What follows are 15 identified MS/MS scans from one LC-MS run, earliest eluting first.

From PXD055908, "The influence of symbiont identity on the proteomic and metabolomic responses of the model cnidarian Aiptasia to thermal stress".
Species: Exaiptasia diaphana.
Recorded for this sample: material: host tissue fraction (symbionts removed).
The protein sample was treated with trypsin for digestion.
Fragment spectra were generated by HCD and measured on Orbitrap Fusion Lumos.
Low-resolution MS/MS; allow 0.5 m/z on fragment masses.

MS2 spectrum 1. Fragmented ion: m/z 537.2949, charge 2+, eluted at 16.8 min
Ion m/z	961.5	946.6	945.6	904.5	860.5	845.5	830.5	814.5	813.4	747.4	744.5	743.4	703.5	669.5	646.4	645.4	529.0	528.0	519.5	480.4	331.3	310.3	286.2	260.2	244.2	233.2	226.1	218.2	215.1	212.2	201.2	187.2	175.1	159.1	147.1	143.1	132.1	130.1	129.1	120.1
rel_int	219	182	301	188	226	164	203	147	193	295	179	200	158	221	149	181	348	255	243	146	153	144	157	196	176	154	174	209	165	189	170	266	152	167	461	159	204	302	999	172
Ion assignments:
ion	m/z
y1	147.1
y2	218.2
y3	331.3
y8	830.5
y9	945.6
b2	244.2
b7	743.4
y1-H2O	129.1
y2-NH3	201.2
y8-NH3	813.4
b2-H2O	226.1
y9 M+1	946.6
Peptide candidates:
* KDGVDEVIAK - firm, 99%
Calculated monoisotopic mass: 1072.5764 Da
Bonds covered: 5 of 9
Species: Exaiptasia diaphana

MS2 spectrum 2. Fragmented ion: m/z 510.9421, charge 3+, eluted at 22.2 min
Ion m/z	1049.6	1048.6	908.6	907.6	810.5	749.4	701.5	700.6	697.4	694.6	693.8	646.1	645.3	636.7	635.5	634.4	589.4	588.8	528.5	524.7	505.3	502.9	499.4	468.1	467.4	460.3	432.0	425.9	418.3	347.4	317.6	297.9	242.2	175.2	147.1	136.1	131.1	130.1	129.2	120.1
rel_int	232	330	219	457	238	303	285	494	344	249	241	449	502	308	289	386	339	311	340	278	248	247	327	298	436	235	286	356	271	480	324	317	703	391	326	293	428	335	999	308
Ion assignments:
ion	m/z
y1	175.2
y3	418.3
y5	634.4
y6	749.4
y7²⁺	432.0
y9	1048.6
y9²⁺	524.7
y10²⁺	588.8
y11²⁺	645.3
b2	242.2
parent-H2O³⁺	505.3
y9 M+1	1049.6
Peptide candidates:
* LQLKADLDSEKDR - firm, 99%
Calculated monoisotopic mass: 1529.8049 Da
Bonds covered: 8 of 12
Species: Exaiptasia diaphana

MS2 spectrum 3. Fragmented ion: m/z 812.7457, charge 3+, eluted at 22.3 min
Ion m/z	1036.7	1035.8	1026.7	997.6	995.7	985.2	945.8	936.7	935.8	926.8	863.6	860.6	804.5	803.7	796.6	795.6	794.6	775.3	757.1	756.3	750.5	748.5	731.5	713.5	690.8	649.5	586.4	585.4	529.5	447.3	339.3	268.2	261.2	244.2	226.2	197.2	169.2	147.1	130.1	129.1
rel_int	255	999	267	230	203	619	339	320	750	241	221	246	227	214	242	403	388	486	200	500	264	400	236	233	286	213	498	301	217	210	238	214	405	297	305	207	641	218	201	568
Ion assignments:
ion	m/z
y1	147.1
y2	261.2
y4	447.3
y7	731.5
y8	860.6
y9	997.6
y12²⁺	649.5
y15²⁺	863.6
y17²⁺	935.8
y18²⁺	985.2
y19²⁺	1035.8
y19³⁺	690.8
y21³⁺	756.3
y22³⁺	775.3
b3	268.2
b18²⁺	945.8
b19²⁺	995.7
y1-H2O	129.1
y2-NH3	244.2
y19-H2O²⁺	1026.7
a4	339.3
y13²⁺ or y7-H2O	713.5
Peptide candidates:
* LGPVTVGSHYKGQDHEGQVSVNK - firm, 99%
Calculated monoisotopic mass: 2435.2193 Da
Bonds covered: 15 of 22
Species: Exaiptasia diaphana

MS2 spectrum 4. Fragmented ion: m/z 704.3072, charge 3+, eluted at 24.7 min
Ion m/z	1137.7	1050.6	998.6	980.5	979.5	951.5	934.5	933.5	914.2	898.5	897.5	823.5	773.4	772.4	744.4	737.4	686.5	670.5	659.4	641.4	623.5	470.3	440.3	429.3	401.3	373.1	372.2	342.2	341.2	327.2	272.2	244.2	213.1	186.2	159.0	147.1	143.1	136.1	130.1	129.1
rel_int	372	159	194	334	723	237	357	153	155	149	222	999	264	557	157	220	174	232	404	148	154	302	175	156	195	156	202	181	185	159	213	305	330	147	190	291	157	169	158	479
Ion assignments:
ion	m/z
y1	147.1
y5	623.5
y6	737.4
y7	897.5
y8	998.6
y11²⁺	670.5
b3	372.2
b6	659.4
b7	772.4
y1-H2O	129.1
b6-H2O	641.4
a7	744.4
imm Y	136.1
b7 M+1	773.4
y7 M+1	898.5
Peptide candidates:
* YAHETGIPDETC(cam)NNYQAK - good, 90%
Calculated monoisotopic mass: 2109.9062 Da
Bonds covered: 8 of 17
Species: Exaiptasia diaphana

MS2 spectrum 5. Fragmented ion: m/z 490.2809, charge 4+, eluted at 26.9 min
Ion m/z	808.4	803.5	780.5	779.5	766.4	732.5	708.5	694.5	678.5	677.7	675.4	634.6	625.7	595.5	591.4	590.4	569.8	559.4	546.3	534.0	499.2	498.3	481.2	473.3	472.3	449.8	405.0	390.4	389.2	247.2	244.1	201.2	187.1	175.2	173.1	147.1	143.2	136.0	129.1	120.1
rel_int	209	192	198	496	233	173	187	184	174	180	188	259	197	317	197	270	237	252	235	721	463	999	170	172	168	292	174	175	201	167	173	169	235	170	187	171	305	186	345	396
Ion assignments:
ion	m/z
y1	175.2
y8²⁺	449.8
y9²⁺	498.3
y10²⁺	534.0
y11²⁺	590.4
y15²⁺	732.5
b7	708.5
b8	779.5
b18³⁺	595.5
b10-H2O²⁺	473.3
b8 M+1	780.5
Peptide candidates:
* QLRPAAAAIAPAVNEGRPR - firm, 99%
Calculated monoisotopic mass: 1957.0970 Da
Bonds covered: 7 of 18
Species: Exaiptasia diaphana

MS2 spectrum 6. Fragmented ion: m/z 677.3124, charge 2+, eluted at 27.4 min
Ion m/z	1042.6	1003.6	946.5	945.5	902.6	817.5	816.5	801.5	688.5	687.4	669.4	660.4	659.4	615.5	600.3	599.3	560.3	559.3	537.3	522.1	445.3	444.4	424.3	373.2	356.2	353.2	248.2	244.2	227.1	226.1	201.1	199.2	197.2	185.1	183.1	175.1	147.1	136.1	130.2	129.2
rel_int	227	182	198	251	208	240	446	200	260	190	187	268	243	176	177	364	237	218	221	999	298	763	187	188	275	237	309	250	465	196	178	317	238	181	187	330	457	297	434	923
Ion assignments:
ion	m/z
y1	147.1
y2	248.2
y4	444.4
y5	559.3
y6	687.4
y7	816.5
y8	945.5
y9	1042.6
y9²⁺	522.1
b2	183.1
y1-H2O	129.2
y6-H2O	669.4
y4 M+1	445.3
y7 M+1	817.5
Peptide candidates:
* (pyro)-QAEPEEQDPVTK - firm, 99%
Calculated monoisotopic mass: 1352.6096 Da
Bonds covered: 9 of 11
Species: Exaiptasia diaphana

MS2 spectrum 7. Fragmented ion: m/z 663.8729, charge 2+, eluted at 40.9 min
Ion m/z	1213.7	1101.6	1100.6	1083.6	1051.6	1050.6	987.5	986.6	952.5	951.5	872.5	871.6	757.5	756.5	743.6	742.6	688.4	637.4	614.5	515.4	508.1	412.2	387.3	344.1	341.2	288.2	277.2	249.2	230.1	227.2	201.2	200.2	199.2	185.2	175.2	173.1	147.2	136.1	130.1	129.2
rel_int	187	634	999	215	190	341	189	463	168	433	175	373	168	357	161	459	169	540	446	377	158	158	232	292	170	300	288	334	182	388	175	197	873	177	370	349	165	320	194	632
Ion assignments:
ion	m/z
y1	175.2
y2	288.2
y3	387.3
y4	515.4
y5	614.5
y6	742.6
y7	871.6
y8	986.6
y9	1100.6
y10	1213.7
b2	227.2
b3	341.2
y9-NH3	1083.6
a2	199.2
y6 M+1	743.6
y7 M+1	872.5
y8 M+1	987.5
y9 M+1	1101.6
Peptide candidates:
* LLNDEQVQVLR - firm, 99%
Calculated monoisotopic mass: 1325.7303 Da
Bonds covered: 10 of 10
Species: Exaiptasia diaphana

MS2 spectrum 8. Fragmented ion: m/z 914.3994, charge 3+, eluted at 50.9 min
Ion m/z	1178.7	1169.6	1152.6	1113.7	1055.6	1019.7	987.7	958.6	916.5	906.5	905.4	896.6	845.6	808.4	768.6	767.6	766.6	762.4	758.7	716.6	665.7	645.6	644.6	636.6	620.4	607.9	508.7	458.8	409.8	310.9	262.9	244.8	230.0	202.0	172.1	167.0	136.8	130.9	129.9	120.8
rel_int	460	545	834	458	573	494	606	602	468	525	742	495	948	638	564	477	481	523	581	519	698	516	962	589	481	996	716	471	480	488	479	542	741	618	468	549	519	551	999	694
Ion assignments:
ion	m/z
y7	808.4
y10	1152.6
y18²⁺	1113.7
b7	766.6
b9	1055.6
b10	1169.6
b11²⁺	665.7
Peptide candidates:
* VTDSLLHC(cam)ENC(cam)FITNEGDKC(cam)TEV - good, 90%
Calculated monoisotopic mass: 2740.1779 Da
Bonds covered: 7 of 22

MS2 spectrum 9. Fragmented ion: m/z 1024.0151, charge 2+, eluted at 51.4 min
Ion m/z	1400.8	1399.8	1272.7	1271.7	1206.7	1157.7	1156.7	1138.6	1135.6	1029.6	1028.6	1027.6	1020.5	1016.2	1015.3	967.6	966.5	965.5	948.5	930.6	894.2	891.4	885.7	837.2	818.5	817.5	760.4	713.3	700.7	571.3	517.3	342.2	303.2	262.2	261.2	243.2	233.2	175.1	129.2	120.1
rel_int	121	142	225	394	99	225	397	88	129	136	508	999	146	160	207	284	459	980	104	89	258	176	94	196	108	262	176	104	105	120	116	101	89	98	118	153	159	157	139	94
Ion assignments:
ion	m/z
y1	175.1
y2	303.2
y4	517.3
y6	760.4
y7	817.5
y8	930.6
y9	1027.6
y10	1156.7
y11	1271.7
y12	1399.8
y12²⁺	700.7
y15²⁺	837.2
y16²⁺	894.2
b2	261.2
b8	891.4
b9	1020.5
y10-H2O	1138.6
b2-H2O	243.2
a2	233.2
parent-H2O²⁺	1015.3
imm F	120.1
y7 M+1	818.5
y9 M+1	1028.6
y10 M+1	1157.7
y11 M+1	1272.7
y12 M+1	1400.8
Peptide candidates:
* LFNSGEKDEPLGGWTIQR - firm, 99%
Calculated monoisotopic mass: 2046.0171 Da
Bonds covered: 12 of 17
Species: Exaiptasia diaphana

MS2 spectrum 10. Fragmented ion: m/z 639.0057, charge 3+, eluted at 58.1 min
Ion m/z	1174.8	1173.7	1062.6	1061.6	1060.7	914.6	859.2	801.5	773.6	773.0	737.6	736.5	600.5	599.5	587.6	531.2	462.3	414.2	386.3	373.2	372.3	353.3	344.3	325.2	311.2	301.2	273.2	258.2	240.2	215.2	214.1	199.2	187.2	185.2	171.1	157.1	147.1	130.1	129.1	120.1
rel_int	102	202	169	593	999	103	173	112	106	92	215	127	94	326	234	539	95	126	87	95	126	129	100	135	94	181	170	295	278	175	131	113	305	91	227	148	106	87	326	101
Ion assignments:
ion	m/z
y1	147.1
y7	801.5
y8³⁺	311.2
y13²⁺	737.6
y15²⁺	859.2
b2	199.2
y1-H2O	129.1
y3-NH3	344.3
a2	171.1
a4 or y11-H2O³⁺	414.2
Peptide candidates:
* VVNEESLVDEVNKVVDK - good, 90%
Calculated monoisotopic mass: 1913.9946 Da
Bonds covered: 5 of 16
Species: Exaiptasia diaphana

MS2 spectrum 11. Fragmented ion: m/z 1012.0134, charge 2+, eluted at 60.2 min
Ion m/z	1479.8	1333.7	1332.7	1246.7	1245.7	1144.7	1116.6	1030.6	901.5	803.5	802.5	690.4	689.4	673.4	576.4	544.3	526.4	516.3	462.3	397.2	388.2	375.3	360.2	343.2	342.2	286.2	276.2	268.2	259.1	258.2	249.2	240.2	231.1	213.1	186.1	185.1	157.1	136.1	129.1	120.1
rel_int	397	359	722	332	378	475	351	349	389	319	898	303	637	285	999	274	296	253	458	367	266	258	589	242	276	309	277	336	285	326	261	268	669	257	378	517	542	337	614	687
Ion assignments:
ion	m/z
y2	276.2
y3	375.3
y4	462.3
y5	576.4
y6	689.4
y7	802.5
y8	901.5
y9	1030.6
y10	1144.7
y11	1245.7
y12	1332.7
y13	1479.8
b2	185.1
b3	286.2
b5	544.3
y1-H2O	129.1
b3-H2O	268.2
b4-H2O	397.2
b5-H2O	526.4
b6-H2O	673.4
a2	157.1
a3	258.2
a5	516.3
imm F	120.1
y6 M+1	690.4
y7 M+1	803.5
y11 M+1	1246.7
y12 M+1	1333.7
Peptide candidates:
* ALTEEFSTNEVLINSVEK - firm, 99%
Calculated monoisotopic mass: 2022.0157 Da
Bonds covered: 14 of 17
Species: Exaiptasia diaphana

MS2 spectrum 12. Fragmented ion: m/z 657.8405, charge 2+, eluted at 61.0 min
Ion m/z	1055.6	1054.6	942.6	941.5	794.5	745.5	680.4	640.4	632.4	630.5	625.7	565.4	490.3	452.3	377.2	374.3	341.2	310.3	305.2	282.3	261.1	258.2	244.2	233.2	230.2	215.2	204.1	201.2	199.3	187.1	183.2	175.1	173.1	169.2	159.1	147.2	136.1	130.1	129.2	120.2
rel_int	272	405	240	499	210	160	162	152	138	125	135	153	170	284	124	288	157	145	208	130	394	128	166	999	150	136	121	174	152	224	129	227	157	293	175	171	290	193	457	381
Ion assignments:
ion	m/z
y1	147.2
y2	204.1
y3	305.2
y4	452.3
y5	565.4
y6	680.4
y7	794.5
y8	941.5
y9	1054.6
b2	261.1
b3	374.3
y1-H2O	129.2
y2-NH3	187.1
b2-NH3	244.2
a2	233.2
imm F	120.2
y8 M+1	942.6
y9 M+1	1055.6
Peptide candidates:
* M(ox)IIFNDIFTGK - firm, 99%
Calculated monoisotopic mass: 1313.6690 Da
Bonds covered: 9 of 10
Species: Exaiptasia diaphana

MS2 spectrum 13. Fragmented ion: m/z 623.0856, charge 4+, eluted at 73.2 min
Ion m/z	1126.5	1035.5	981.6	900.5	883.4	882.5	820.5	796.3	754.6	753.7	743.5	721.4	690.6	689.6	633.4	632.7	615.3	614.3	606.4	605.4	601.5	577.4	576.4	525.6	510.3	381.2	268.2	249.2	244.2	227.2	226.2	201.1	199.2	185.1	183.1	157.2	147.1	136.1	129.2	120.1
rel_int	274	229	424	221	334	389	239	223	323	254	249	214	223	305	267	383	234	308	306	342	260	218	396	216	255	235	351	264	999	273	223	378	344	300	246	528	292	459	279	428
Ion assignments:
ion	m/z
y1	147.1
y6	721.4
y7	820.5
y10²⁺	576.4
y11²⁺	632.7
y12²⁺	689.6
y20³⁺	754.6
b8	900.5
y1-H2O	129.2
b8-H2O	882.5
b9-H2O	981.6
a2	201.1
a7	743.5
Peptide candidates:
* EVGDLEKEVILLTTEVEDKTTK - good, 90%
Calculated monoisotopic mass: 2488.3160 Da
Bonds covered: 8 of 21
Species: Exaiptasia diaphana

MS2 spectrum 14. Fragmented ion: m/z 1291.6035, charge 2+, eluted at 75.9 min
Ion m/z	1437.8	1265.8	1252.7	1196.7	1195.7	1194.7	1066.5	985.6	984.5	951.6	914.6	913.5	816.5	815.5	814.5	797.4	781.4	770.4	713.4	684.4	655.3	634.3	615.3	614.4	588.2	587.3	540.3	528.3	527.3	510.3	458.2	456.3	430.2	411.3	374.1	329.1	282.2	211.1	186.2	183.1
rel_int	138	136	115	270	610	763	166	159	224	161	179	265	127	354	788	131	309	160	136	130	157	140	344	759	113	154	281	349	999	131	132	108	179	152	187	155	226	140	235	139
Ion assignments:
ion	m/z
y6	634.3
y7	781.4
y9	951.6
y10	1066.5
y12	1252.7
y14	1437.8
b6	684.4
b2-H2O	211.1
a5	527.3
Peptide candidates:
* EVPTQEAQDFANSVDAVFAETSAR - good, 90%
Calculated monoisotopic mass: 2581.1932 Da
Bonds covered: 7 of 23
Species: Exaiptasia diaphana

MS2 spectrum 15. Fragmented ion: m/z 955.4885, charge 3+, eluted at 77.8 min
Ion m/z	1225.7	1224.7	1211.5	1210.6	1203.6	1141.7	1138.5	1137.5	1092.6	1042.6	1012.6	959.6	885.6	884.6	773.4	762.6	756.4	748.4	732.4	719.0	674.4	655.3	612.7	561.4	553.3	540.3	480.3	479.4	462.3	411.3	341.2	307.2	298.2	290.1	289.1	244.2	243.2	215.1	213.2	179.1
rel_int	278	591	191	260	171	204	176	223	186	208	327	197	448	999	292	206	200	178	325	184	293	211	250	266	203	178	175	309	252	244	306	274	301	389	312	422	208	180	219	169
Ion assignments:
ion	m/z
y4	462.3
y5	561.4
y6	674.4
y8	884.6
y11	1224.7
y13²⁺	719.0
y14²⁺	762.6
b2	243.2
y2-H2O	244.2
b5-NH3	540.3
a2	215.1
y9 or b9	1012.6
y8 M+1	885.6
y11 M+1	1225.7
Peptide candidates:
* ELVQSLLDNLSESPDPDQPIIVEASR - good, 90%
Calculated monoisotopic mass: 2863.4451 Da
Bonds covered: 8 of 25